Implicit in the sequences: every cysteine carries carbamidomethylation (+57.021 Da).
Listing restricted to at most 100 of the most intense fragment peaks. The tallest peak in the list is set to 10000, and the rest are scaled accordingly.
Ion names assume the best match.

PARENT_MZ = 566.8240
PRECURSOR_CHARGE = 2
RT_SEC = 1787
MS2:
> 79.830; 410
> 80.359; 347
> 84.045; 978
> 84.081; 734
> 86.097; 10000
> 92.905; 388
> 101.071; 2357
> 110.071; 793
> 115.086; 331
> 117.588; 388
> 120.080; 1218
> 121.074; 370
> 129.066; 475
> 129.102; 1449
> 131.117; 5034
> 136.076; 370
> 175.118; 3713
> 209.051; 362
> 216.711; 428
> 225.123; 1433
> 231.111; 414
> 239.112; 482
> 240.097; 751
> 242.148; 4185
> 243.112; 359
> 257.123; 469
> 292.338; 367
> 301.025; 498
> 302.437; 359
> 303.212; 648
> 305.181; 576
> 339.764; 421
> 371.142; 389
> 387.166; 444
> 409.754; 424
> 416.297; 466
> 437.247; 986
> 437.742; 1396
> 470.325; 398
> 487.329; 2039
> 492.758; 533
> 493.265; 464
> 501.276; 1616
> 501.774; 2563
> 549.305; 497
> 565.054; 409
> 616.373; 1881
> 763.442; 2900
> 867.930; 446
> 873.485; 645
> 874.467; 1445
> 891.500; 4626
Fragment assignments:
m/z 175.118: y1
m/z 303.212: y2
m/z 416.297: y3
m/z 487.329: y4
m/z 616.373: y5
m/z 763.442: y6
m/z 891.500: y7
m/z 242.148: b2
m/z 873.485: y7-H2O
m/z 874.467: y7-NH3
m/z 437.247: y7-H2O 2+
m/z 437.742: y7-NH3 2+
m/z 501.276: y8-H2O 2+
m/z 501.774: y8-NH3 2+
m/z 225.123: b2-NH3
m/z 257.123: int(QQ)
m/z 84.045: E-H2O immonium
m/z 84.081: K-NH3 immonium
m/z 86.097: L/I immonium
m/z 101.071: Q immonium
m/z 120.080: F immonium
Interpretation: LQQFEALKR [99%]
Mods: none
Elemental formula: C51H85N15O14
Error: -5.8 ppm
Matched intensity: 70%
Taxon: Nitrospira moscoviensis
Measured neutral mass: 1131.633 Da

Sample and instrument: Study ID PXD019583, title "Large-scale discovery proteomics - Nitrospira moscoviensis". The sample is from Nitrospira moscoviensis. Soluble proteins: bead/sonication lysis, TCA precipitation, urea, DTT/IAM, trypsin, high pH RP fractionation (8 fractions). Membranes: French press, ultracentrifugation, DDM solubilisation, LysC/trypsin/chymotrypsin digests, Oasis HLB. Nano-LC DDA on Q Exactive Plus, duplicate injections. Proteins were proteolysed with trypsin.